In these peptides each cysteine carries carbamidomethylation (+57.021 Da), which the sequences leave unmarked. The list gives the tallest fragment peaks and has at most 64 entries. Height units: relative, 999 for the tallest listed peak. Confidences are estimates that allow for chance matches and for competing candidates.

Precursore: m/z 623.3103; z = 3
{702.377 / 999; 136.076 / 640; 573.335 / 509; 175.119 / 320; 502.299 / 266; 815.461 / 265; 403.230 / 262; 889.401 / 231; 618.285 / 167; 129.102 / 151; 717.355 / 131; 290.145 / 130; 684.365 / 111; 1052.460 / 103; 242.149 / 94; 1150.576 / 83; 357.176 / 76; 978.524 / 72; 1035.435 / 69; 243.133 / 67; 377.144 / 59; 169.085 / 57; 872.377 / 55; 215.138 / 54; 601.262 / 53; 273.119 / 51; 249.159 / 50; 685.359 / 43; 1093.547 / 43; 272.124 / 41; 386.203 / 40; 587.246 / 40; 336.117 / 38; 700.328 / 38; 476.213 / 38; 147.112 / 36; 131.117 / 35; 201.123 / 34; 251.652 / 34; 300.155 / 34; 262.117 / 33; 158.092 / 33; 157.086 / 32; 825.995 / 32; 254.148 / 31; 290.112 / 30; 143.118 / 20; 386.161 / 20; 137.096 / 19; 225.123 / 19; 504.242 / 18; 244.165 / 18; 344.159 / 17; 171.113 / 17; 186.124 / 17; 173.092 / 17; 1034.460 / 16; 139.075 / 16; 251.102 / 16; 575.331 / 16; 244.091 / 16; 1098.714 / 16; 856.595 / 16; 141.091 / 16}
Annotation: 702.377: y6, 136.076: imm Y, 573.335: y5, 175.119: y1, 502.299: y4, 815.461: y7, 403.230: y3, 889.401: b8, 618.285: b5, 717.355: b6, 290.145: y2, 684.365: y6-H2O, 1052.460: b9, 242.149: b2, 1150.576: y10, 357.176: b3, 978.524: y8, 1035.435: b9-NH3, 243.133: internal IE, 377.144: internal DFN, 872.377: b8-NH3, 215.138: internal IE-CO, 601.262: b5-NH3, 273.119: y2-NH3, 1093.547: y9, 272.124: internal VGD, 386.203: y3-NH3, 336.117: internal GDY, 700.328: b6-NH3, 476.213: internal DFNV, 251.652: y4 2+, 300.155: internal EAV, 262.117: internal FN, 158.092: y1-NH3, 143.118: internal AV-CO, 225.123: b2-NH3, 504.242: b4, 171.113: internal AV, 1034.460: b9-H2O, 244.091: internal QD
Proposed sequence: LQDFNVGDYIEAVLDR picked at isotope +1
Reliability: 90%
Other contenders: nothing close
Matched intensity: 87% | Cleavages seen: 14 of 15 | From protein: Glycogen phosphorylase, brain form (PYGB, P11216) | Protein positions: 255-270 | Protein's organism: Homo sapiens | Neutral mass: 1866.909 Da (M+1 peak)

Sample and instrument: Sample origin: Homo sapiens. Sample conditions: material: lung tissue; clinical group: lung adenocarcinoma tumor; method: nanoLC-MS/MS, Q Exactive Plus, data-dependent, label-free. Protease for the digest: trypsin. The method of fragmentation was HCD.